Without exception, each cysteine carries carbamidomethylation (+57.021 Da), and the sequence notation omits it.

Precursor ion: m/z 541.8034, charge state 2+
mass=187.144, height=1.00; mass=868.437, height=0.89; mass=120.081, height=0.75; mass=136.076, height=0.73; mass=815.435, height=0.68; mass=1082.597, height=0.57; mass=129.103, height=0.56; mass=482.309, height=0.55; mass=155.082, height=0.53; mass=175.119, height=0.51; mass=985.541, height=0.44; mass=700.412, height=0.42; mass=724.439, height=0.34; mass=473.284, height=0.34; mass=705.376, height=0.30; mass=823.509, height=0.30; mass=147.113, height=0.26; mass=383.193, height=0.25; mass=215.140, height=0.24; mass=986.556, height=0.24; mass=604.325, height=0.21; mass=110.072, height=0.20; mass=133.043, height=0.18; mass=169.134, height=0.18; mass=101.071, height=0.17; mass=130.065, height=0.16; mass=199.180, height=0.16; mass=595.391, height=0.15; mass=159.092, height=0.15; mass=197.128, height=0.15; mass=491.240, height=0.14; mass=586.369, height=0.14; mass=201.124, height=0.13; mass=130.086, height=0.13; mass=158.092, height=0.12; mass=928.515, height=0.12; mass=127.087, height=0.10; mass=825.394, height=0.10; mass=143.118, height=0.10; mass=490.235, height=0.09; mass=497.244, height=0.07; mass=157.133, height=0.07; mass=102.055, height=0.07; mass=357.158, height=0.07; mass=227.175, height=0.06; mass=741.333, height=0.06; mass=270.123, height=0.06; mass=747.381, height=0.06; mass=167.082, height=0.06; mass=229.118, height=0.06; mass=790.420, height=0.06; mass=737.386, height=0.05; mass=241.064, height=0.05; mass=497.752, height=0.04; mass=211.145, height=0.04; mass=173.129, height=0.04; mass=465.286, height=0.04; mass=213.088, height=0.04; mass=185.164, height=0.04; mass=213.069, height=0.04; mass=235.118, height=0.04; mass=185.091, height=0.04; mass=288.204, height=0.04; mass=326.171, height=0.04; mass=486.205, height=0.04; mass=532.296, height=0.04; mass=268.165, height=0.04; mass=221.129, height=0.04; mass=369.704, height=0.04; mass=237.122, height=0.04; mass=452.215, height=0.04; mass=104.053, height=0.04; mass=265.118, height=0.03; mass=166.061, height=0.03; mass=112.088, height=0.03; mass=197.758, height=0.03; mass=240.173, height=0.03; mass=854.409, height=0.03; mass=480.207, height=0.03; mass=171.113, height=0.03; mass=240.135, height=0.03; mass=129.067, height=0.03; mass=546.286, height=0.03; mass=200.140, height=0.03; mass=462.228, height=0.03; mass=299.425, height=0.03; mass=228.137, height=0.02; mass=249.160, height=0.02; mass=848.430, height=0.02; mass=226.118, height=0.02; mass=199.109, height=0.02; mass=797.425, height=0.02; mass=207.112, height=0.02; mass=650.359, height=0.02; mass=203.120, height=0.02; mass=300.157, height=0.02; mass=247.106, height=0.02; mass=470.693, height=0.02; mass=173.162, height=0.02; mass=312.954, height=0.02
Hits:
1) PGIDNLANIR (confidence 0.99)
Molecular formula: C46H79N15O15
Theoretical neutral mass: 1081.5880 Da
Mass error: +3.9 ppm
Bonds covered: 8 of 9
Source protein: Clathrin heavy chain (Tb10.70.0830, Q38B01)
Organism: Trypanosoma brucei
Annotation:
ion	m/z
Imm-R-NH3	112.088
a2	127.087
b2	155.082
y1-NH3	158.092
y1	175.119
a3	240.173
b3	268.165
y2	288.204
b4	383.193
y4	473.284
b5-NH3	480.207
y5	586.369
y6	700.412
y7-H2O	797.425
y7	815.435
y8	928.515
y9	985.541
precursor	1082.597

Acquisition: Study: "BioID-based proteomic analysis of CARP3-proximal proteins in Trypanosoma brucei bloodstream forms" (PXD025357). Taxonomy: Trypanosoma brucei. The sample: material: cells; time: bloodstream form. The protein sample was treated with trypsin for digestion. Mass spectrometer used: Q Exactive. Multiply charged fragments may be listed at their singly charged m/z, since the data were charge-deconvoluted.